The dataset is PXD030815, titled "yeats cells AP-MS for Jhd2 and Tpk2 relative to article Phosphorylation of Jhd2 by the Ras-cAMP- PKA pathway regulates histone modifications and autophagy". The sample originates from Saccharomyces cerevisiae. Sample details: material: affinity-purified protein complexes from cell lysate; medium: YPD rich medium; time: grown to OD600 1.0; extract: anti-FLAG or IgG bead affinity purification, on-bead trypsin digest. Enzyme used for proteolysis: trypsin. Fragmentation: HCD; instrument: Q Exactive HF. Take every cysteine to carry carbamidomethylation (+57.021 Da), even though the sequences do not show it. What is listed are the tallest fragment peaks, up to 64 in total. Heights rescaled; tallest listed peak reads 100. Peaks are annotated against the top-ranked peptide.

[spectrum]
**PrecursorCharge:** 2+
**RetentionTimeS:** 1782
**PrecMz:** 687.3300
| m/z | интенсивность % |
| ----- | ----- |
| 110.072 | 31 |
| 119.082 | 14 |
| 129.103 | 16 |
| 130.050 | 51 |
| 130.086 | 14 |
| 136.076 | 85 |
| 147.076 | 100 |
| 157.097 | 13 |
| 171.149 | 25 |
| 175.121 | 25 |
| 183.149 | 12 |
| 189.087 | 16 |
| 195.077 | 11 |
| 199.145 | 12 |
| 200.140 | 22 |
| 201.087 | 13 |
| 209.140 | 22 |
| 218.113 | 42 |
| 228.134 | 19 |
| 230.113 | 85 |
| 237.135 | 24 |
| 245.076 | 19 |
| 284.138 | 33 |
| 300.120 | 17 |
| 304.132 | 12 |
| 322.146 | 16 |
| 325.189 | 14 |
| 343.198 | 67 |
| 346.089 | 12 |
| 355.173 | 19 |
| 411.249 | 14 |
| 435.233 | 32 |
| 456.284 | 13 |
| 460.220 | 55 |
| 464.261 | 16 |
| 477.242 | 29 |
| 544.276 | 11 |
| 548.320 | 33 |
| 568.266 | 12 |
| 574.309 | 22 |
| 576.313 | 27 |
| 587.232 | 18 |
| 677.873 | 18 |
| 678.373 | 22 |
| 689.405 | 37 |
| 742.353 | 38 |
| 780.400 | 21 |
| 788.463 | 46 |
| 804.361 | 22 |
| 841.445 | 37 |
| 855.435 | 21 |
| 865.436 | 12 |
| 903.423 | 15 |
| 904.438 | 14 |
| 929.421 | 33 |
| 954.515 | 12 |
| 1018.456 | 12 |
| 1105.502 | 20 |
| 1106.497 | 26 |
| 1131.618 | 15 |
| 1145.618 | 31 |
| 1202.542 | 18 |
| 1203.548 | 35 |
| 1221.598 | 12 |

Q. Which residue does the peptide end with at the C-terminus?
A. That is glutamine (Q).

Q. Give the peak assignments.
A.
y1 +Q 147.076
y2 +A 218.113
b2 +TQ 230.113
b3 +L 343.198
b4 +L 456.284
b9 929.421
y1-NH3 130.050
y2-NH3 201.087
b3-H2O 325.189
int DDD 346.089

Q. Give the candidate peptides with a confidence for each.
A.
1. TQLLGADDDLNAQ (0.99)

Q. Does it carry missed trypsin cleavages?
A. No missed cleavages.

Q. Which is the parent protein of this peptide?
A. Elongation factor 1-gamma 1 (CAM1, P29547), residues 81 to 93.

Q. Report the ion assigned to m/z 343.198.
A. The ion at m/z 343.198 is b3, corresponding to the first 3 residues (TQL), charge 1+.

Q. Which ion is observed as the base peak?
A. m/z 147.076 is due to y1, that is, the last residue (Q), charge 1+.